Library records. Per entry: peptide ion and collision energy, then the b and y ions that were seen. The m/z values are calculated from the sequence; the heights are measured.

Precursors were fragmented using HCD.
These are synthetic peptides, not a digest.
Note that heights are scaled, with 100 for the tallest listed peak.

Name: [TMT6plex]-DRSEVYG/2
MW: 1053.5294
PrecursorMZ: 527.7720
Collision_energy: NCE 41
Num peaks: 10
239.103 43 y2
345.197 42 b1
359.190 100 b4²⁺
408.724 34 b5²⁺
490.256 40 b6²⁺
501.298 2 b2
588.330 2 b3
710.347 11 y6
717.373 17 b4
816.441 16 b5

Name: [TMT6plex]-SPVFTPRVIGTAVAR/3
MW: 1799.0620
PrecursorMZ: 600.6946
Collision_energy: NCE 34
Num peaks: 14
175.119 100 y1
317.202 60 b1
507.800 40 b7²⁺
513.323 40 b3
520.322 20 y10²⁺
574.331 40 y6
660.392 40 b4
687.415 20 y7
728.430 60 b12²⁺
742.441 80 y14²⁺
761.440 20 b5
777.964 60 b13²⁺
786.483 40 y8
813.482 60 b14²⁺

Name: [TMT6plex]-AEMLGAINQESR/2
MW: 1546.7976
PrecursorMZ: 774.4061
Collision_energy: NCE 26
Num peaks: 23
175.119 44 y1
262.151 100 y2
301.207 58 b1
391.194 6 y3
430.250 81 b2
494.265 2 y9²⁺
519.252 7 y4
561.290 57 b3
633.295 15 y5
674.374 71 b4
731.396 31 b5
746.379 23 y6
802.433 76 b6
817.416 18 y7
874.438 81 y8
915.517 63 b7
987.522 49 y9
1029.560 25 b8
1118.562 61 y10
1157.619 15 b9
1247.605 54 y11
1286.661 57 b10
1373.693 22 b11

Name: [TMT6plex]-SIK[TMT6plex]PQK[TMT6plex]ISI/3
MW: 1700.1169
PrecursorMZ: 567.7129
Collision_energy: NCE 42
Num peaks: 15
132.102 2 y1
219.134 6 y2
317.202 73 b1
394.276 69 b3²⁺
430.286 50 b2
457.797 3 y6²⁺
506.831 19 b5²⁺
636.426 24 y7²⁺
685.460 8 b6²⁺
689.476 26 y4
692.968 16 y8²⁺
787.544 24 b3
817.534 8 y5
914.587 100 y6
1012.656 5 b5

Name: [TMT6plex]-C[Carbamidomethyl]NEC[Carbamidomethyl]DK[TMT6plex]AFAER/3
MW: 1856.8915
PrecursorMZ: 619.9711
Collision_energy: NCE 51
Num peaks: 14
175.119 100 y1
297.156 1 y5²⁺
304.162 7 y2
375.199 11 y3
390.201 30 b1
475.785 5 y6²⁺
504.244 26 b2
522.267 11 y4
593.304 13 y5
633.286 30 b3
668.823 3 b7²⁺
793.317 5 b4
908.344 36 b5
950.562 2 y6

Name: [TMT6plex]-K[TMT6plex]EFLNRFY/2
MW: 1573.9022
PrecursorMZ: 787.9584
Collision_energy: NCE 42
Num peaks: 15
182.081 29 y1
329.150 28 y2
485.251 46 y3
488.815 72 b4²⁺
545.837 79 b5²⁺
587.428 100 b1
599.294 21 y4
623.887 40 b6²⁺
712.378 18 y5
716.471 72 b2
859.446 75 y6
863.539 37 b3
976.623 25 b4
988.489 24 y7
1090.666 57 b5

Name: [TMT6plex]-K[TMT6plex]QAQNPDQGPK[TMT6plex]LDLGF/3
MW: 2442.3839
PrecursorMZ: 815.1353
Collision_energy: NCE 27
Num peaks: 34
166.086 1 y1
223.108 4 y2
294.218 2 b1²⁺
336.192 1 y3
358.247 7 b2²⁺
393.766 14 b3²⁺
457.795 30 b4²⁺
509.810 4 y7²⁺
514.816 96 b5²⁺
538.321 6 y8²⁺
563.343 11 b6²⁺
587.428 5 b1
602.350 4 y9²⁺
620.856 100 b7²⁺
684.885 42 b8²⁺
708.390 26 y11²⁺
713.396 28 b9²⁺
715.487 2 b2
765.412 4 y12²⁺
786.524 5 b3
914.582 9 b4
940.552 2 b11²⁺
997.094 1 b12²⁺
1018.613 12 y7
1028.625 21 b5
1054.607 1 b13²⁺
1075.635 20 y8
1203.693 12 y9
1240.705 4 b7
1318.720 4 y10
1368.764 2 b8
1415.773 10 y11
1425.785 1 b9
1529.816 2 y12

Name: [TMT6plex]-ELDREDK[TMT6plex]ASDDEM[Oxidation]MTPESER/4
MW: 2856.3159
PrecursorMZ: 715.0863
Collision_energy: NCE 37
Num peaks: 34
175.119 29 y1
304.162 2 y2
309.148 24 y5²⁺
359.213 5 b1
359.672 3 y6²⁺
372.216 5 b4²⁺
391.194 22 y3
436.737 5 b5²⁺
448.922 3 b7³⁺
472.297 3 b2
472.601 3 b8³⁺
494.251 29 b6²⁺
501.612 3 b9³⁺
520.236 8 y4
539.954 67 b10³⁺
578.297 100 b11³⁺
587.324 14 b3
617.289 98 y5
621.311 49 b12³⁺
670.323 27 b13³⁺
714.003 11 b14³⁺
718.337 25 y6
747.685 10 b15³⁺
757.674 3 y17³⁺
809.428 8 b10²⁺
823.050 2 b17³⁺
849.377 22 y7
866.941 17 b11²⁺
895.075 3 b19³⁺
931.463 21 b12²⁺
935.922 3 y14²⁺
987.494 5 b6
1004.980 5 b13²⁺
1125.455 3 y9

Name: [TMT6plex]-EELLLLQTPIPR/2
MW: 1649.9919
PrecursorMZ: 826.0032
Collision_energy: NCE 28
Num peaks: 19
175.119 16 y1
272.172 54 y2
359.213 60 b1
482.309 52 y4
488.255 91 b2
583.356 33 y5
601.339 60 b3
711.415 45 y6
714.424 100 b4
824.499 62 y7
827.508 94 b5
937.583 84 y8
940.592 53 b6
1050.667 59 y9
1068.650 32 b7
1163.751 52 y10
1169.698 46 b8
1292.794 44 y11
1379.835 31 b10